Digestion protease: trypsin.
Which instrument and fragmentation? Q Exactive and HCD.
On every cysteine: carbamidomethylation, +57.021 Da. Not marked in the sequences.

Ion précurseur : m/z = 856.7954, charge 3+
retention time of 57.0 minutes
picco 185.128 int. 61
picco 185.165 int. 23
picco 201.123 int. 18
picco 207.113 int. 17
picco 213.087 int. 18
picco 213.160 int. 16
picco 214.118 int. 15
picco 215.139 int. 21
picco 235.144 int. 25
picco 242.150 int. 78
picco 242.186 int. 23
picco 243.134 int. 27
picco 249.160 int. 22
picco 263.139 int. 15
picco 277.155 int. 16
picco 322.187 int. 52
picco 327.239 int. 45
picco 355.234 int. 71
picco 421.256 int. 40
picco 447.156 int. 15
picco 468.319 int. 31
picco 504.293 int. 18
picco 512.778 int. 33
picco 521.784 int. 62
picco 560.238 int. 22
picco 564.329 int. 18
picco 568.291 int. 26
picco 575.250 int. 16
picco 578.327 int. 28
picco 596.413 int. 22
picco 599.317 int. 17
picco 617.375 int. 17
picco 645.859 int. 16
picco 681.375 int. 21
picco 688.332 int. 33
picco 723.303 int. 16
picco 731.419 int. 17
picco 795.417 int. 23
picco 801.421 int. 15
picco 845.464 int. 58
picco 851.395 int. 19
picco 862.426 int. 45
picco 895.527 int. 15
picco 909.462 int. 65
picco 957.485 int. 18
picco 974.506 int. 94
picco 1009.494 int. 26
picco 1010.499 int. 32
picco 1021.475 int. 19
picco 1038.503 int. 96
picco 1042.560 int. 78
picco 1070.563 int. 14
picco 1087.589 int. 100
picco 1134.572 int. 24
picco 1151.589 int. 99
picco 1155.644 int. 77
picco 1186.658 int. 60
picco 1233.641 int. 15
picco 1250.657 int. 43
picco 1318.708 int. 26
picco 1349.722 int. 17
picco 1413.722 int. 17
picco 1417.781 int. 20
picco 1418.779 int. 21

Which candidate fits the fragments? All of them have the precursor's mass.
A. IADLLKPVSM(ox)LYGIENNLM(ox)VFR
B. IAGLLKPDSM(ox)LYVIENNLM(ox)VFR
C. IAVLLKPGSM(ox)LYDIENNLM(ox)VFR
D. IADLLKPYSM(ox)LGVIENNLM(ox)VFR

Final answer: B, IAGLLKPDSM(ox)LYVIENNLM(ox)VFR. Compare the matched b and y ions: 10 for A, 22 for B, 10 for C and 12 for D.

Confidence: 0.99
Annotation: 322.187: y2 | 421.256: y3 | 568.291: y4 | 681.375: y5 | 795.417: y6 | 909.462: y7 | 1038.503: y8 | 1151.589: y9 | 1250.657: y10 | 1413.722: y11 | 185.128: b2 | 242.150: b3 | 355.234: b4 | 468.319: b5 | 596.413: b6 | 895.527: b9 | 1042.560: b10 | 521.784: b10^2+ | 1155.644: b11 | 578.327: b11^2+ | 1318.708: b12 | 1417.781: b13 | 504.293: y4-64 | 617.375: y5-64 | 731.419: y6-64 | 845.464: y7-64 | 974.506: y8-64 | 1021.475: y8-17 | 1087.589: y9-64 | 1186.658: y10-64 | 1233.641: y10-17 | 1349.722: y11-64 | 512.778: b10-18^2+ | 327.239: a4 | 185.165: VI-28 internal | 213.087: PD internal | 213.160: VI internal | 215.139: IE-28 internal | 235.144: YV-28 internal | 242.186: LK internal | 243.134: IE internal | 249.160: LY-28 internal | 263.139: YV internal | 277.155: LY internal | 447.156: PDSM(ox) internal | 560.238: PDSM(ox)L internal | 723.303: PDSM(ox)LY internal | 1418.779: b13 isotope